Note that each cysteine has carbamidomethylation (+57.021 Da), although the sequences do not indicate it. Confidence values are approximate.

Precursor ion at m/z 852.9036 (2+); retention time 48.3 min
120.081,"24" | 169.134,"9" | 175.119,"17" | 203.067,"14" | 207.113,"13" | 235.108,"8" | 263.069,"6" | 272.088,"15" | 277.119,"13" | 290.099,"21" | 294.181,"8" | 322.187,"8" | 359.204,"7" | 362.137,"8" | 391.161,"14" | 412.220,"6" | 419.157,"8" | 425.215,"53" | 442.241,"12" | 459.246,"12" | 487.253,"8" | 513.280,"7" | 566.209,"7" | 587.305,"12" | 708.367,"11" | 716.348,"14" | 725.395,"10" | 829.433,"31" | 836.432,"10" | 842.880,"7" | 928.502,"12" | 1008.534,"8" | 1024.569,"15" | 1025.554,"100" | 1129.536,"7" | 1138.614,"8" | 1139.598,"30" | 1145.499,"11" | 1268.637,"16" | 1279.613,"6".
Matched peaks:
* 175.12 = y1
* 322.19 = y2
* 459.25 = y3
* 587.31 = y4
* 716.35 = y5
* 829.43 = y6
* 928.50 = y7
* 1025.55 = y8
* 513.28 = y8++
* 1139.60 = y9
* 1268.64 = y10
* 203.07 = b2
* 290.10 = b3
* 566.21 = b5
* 1008.53 = y8-NH3
* 272.09 = b3-H2O
* 419.16 = b4-H2O
* 207.11 = internal SF-CO
* 235.11 = internal SF
* 277.12 = internal FE
* 391.16 = internal FEN
* 120.08 = imm F
Assignment: SDSFENPVLQ[+0.9840]QHFR
Conf.: probable, 95%
Theoretical neutral mass: 1703.7903 Da
Error: +1.3 ppm
Share of listed intensity explained: 67%
Source protein: X-ray repair cross-complementing protein 6 (XRCC6, P12956)
Observed mass: 1703.793 Da

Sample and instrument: The specimen is from Homo sapiens. Experimental condition: clinical group: histologically normal; time: adult; material: esophagus; extract: basic reversed-phase peptide fractionation; method: basic reversed-phase fractionation, LTQ Orbitrap Elite; fraction: 10. Protease: trypsin. The spectra were recorded with HCD fragmentation.